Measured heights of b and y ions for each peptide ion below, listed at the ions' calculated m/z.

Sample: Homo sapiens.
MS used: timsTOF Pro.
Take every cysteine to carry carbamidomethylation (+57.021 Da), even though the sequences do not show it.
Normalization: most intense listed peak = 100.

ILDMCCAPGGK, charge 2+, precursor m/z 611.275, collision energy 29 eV
204.134  46 y2, 227.175  43 b2,
342.202  83 b3, 358.208  56 y4,
429.246  38 y5, 589.276  100 y6,
749.307  17 y7, 793.304  20 b6,
880.347  38 y8, 995.374  59 y9,
1108.458  10 y10

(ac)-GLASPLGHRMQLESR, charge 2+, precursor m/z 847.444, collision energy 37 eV
632.336  100 y5, 638.351  57 b7,
775.410  10 b8, 931.511  94 b9,
1062.551  91 b10, 1410.727  36 y12

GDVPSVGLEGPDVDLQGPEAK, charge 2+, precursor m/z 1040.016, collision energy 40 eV
347.193  43 y3, 369.177  63 b4,
444.245  40 y4, 456.209  69 b5,
501.267  90 y5, 555.277  62 b6,
612.299  53 b7, 629.325  47 y6,
725.383  81 b8, 742.409  100 y7,
854.425  93 b9, 857.436  33 y8,
911.447  36 b10, 956.505  42 y9,
1123.527  43 b12, 1168.584  25 y11,
1225.606  58 y12, 1337.622  14 b14,
1354.649  18 y13, 1450.706  29 b15,
1467.733  41 y14, 1524.754  14 y15

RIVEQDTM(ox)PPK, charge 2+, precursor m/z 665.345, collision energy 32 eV
244.166  100 y2, 498.303  62 b4,
589.301  55 y5, 704.328  12 y6,
741.389  93 b6, 842.437  13 b7,
989.472  81 b8

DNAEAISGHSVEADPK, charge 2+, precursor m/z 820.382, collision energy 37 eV
244.166  92 y2, 430.157  40 b4,
430.230  59 y4, 559.272  71 y5,
614.278  100 b6, 701.310  17 b7,
882.432  66 y8, 939.453  39 y9,
982.422  79 b10, 1026.485  7 y10,
1139.569  28 y11, 1396.598  38 b14

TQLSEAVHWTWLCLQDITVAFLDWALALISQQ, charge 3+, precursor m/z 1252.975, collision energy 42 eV
362.167  100 y3, 475.251  63 y4,
588.335  39 y5, 659.372  37 y6,
772.456  66 y7, 843.493  16 y8,
984.967  39 b16^2, 1092.033  47 b18^2,
1141.567  88 b19^2, 1177.086  45 b20^2,
1404.752  15 y12

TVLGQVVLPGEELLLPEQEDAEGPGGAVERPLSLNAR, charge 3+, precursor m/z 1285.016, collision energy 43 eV
314.207  35 b3, 499.287  20 b5,
598.356  96 b6, 613.354  43 y11^2,
697.424  59 b7, 770.452  79 y7,
810.508  100 b8, 1055.596  17 y9,
1146.564  50 y22^2, 1203.106  14 y23^2,
1677.881  28 y32^2

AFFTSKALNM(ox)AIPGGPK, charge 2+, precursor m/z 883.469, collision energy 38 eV
244.166  52 y2, 358.208  52 y4,
568.345  98 y6, 639.382  100 y7,
753.393  84 b7, 866.477  52 b8,
1013.545  29 y10, 1127.555  24 b10,
1198.593  31 b11, 1408.729  21 b13,
1522.772  12 b15